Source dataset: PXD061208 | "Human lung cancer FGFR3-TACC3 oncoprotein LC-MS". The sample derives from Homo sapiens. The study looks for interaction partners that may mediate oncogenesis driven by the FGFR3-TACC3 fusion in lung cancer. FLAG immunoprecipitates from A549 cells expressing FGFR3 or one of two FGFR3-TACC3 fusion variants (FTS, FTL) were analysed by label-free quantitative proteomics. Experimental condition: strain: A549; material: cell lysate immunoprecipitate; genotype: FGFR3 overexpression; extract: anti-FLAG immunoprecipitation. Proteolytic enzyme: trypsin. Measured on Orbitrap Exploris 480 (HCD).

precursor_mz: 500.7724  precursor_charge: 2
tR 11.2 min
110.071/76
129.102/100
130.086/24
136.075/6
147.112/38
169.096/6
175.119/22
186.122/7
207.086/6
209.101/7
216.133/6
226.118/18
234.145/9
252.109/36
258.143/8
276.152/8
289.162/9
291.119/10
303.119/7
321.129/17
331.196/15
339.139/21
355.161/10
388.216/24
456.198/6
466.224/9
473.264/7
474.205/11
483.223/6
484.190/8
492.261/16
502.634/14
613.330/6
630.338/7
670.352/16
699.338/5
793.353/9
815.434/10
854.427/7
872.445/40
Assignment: KGGQELGPSK (confidence 0.99)
Formula: C42H73N13O15
Explained intensity: 53%
Cleavages seen: 7 of 9
Taxon: Homo sapiens
Precursor neutral mass: 999.530 Da
Residues the ladder does not order: G3-Q4, E5-L6
Ions assigned: 147.112: y1 +K, 234.145: y2 +S, 331.196: y3 +P, 388.216: y4 +G, 630.338: y6 +EL, 815.434: y8 +GQ, 872.445: y9 +G, 186.122: b2 +KG, 613.330: b6, 670.352: b7 +G, 854.427: b9 +PS, 129.102: y1-H2O, 130.086: y1-NH3, 216.133: y2-H2O, 169.096: b2-NH3, 226.118: b3-NH3, 483.223: b5-NH3, 492.261: precursor-NH3++